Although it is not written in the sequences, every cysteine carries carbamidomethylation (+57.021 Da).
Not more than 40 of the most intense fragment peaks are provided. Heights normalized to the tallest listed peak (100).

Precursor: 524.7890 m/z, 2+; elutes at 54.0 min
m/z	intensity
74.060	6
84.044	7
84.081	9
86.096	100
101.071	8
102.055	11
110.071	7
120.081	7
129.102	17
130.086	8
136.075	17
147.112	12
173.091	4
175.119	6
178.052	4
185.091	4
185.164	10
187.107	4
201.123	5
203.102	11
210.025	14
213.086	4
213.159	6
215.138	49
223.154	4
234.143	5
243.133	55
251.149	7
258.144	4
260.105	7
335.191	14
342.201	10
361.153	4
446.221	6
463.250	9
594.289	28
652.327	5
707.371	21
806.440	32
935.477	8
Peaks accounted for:
immonium L/I: 86.10
b2: 243.13
a2: 215.14
y7: 806.44
y5: 594.29
y6: 707.37
y1-H2O: 129.10
y3: 335.19
y1: 147.11
immonium E: 102.06
b3: 342.20
internal VI-CO: 185.16
y4: 463.25
immonium K-NH3: 84.08
y8: 935.48
immonium Q: 101.07
y1-NH3: 130.09
immonium E-H2O: 84.04
internal MQ: 260.11
internal VI: 213.16
immonium T: 74.06
y4-NH3: 446.22
y2: 234.14
internal MQT: 361.15
Peptide matches:
- LEVIMQTSK (prob. 0.99)
PTMs: none
Formula: C45H81N11O15S
Precursor error: +0.0 ppm
Cleavages seen: 8 of 8
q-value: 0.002
Observed mass: 1047.563 Da

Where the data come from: Proteins were cut into peptides with trypsin. Run on Q Exactive, fragmented with HCD.